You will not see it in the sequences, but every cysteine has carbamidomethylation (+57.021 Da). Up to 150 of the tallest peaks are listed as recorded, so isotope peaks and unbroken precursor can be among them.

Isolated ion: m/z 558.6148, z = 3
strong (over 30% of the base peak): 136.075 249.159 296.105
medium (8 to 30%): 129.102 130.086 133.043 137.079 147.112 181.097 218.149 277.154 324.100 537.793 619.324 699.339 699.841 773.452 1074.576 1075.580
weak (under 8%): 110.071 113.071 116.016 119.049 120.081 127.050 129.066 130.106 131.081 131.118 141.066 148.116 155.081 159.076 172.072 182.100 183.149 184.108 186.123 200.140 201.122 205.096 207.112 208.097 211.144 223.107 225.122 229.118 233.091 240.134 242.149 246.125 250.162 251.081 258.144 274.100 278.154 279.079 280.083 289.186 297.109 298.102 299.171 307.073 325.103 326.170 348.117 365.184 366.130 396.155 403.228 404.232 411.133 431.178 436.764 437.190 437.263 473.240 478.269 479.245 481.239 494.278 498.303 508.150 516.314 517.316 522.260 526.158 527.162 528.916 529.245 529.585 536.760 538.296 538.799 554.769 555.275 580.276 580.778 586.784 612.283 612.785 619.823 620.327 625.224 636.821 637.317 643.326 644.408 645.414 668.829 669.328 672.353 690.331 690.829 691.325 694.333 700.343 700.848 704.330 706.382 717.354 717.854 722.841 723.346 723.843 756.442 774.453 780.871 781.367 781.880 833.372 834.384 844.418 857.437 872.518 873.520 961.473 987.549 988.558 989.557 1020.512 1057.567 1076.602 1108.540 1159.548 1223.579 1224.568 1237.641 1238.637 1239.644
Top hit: LYCYSDVEKLNAAK
Probability correct: 0.90
Elemental formula: C74H116N18O24S
Share of listed intensity explained: 73%
Backbone bonds with an ion: 13 of 13
Protein match: Hemopexin (HPX, P02790)
Residues: 433-446
Measured neutral mass: 1672.823 Da
Residues the ladder does not order: none
Peak identities: y1-H2O = 129.102 | y1-NH3 = 130.086 | y1-H2O 13C = 130.106 | imm(C(cam)) = 133.043 | imm(Y) = 136.075 | imm(Y) 13C = 137.079 | y1 = 147.112 | y1 13C = 148.116 | y2-H2O = 200.140 | y2-NH3 = 201.122 | y2 = 218.149 | VE internal = 229.118 | EK-H2O internal = 240.134 | a2 = 249.159 | a2 13C = 250.162 | EK internal = 258.144 | b2 = 277.154 | y3 = 289.186 | YC-CO internal = 296.105 | YC-CO internal 13C = 297.109 | LNA internal = 299.171 | YC internal = 324.100 | YC internal 13C = 325.103 | YSD-H2O internal = 348.117 | YSD internal = 366.130 | y4 = 403.228 | y4 13C = 404.232 | CYS internal = 411.133 | SDVE internal = 431.178 | y8^2+ = 436.764 | y8^2+ 13C = 437.263 | y9^2+ = 494.278 | y5 = 516.314 | y5 13C = 517.316 | CYSD internal = 526.158 | CYSD internal 13C = 527.162 | y10^2+ = 537.793 | y10^2+ 13C = 538.296 | y10^2+ 13C2 = 538.799 | y11^2+ = 619.324 | y11^2+ 13C = 619.823 | y11^2+ 13C2 = 620.327 | y6 = 644.408 | y6 13C = 645.414 | y12-H2O^2+ = 690.331 | y12-NH3^2+ = 690.829 | y12-NH3^2+ 13C = 691.325 | y12^2+ = 699.339 | y12^2+ 13C = 699.841 | y12^2+ 13C2 = 700.343 | y12^2+ 13C3 = 700.848 | y7 = 773.452 | y7 13C = 774.453 | y13^2+ = 780.871 | y13^2+ 13C = 781.367 | y8 = 872.518 | y8 13C = 873.520 | y9 = 987.549 | y9 13C = 988.558 | y9 13C2 = 989.557 | y10 = 1074.576 | y10 13C = 1075.580 | y11 = 1237.641 | y11 13C = 1238.637 | y11 13C2 = 1239.644

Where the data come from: Derived from Homo sapiens. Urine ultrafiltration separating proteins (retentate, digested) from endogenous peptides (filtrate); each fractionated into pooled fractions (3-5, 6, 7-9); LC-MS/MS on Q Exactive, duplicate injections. Experimental condition: material: urine; clinical group: healthy; extract: protein fraction (ultrafiltration retentate, digested); fraction: fraction 6; method: LC-MS/MS, Q Exactive. Fragmentation was carried out by HCD.